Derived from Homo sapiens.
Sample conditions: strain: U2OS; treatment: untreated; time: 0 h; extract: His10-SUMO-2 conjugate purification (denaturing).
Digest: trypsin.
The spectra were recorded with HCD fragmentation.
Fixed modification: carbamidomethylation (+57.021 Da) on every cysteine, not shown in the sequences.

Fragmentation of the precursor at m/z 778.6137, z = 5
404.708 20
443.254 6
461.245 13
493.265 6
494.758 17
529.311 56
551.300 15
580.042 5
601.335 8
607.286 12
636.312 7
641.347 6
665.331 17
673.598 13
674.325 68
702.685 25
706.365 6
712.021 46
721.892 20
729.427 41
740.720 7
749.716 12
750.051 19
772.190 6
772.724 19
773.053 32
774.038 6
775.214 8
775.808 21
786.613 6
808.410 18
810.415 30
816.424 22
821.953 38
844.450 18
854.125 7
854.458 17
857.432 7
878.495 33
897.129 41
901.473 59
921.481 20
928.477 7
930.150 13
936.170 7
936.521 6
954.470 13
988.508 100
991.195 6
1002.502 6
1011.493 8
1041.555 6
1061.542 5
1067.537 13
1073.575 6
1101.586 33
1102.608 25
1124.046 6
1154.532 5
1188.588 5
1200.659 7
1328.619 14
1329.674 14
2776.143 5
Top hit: AQRHISDLYEDLRDGHNLISLLEVLSGDSLPREK
Assignment confidence: 0.99
Mods: none; Chemical formula: C168H274N50O56; Monoisotopic mass: 3888.0130 Da; Mass error: +4.9 ppm; Intensity explained: 69%; Precursor neutral mass: 3888.032 Da
Matched peaks: b7++ = 404.708, SLLE internal = 443.254, b8++ = 461.245, b4 = 493.265, y9++ = 494.758, y4 = 529.311, y10++ = 551.300, b16+++ = 636.312, b17+++ = 674.325, b18+++ = 712.021, y13++ = 721.892, y6 = 729.427, b19+++ = 749.716, b19+++ isotope = 750.051, precursor-NH3^5 = 775.214, b7 = 808.410, b21+++ = 816.424, y15++ = 821.953, y7 = 844.450, b22+++ = 854.125, b22+++ isotope = 854.458, y16++ = 878.495, b23+++ = 897.129, y8 = 901.473, b8 = 921.481, b24+++ = 930.150, y9 = 988.508, b18++ = 1067.537, y10 = 1101.586, y11 = 1200.659, b11 = 1328.619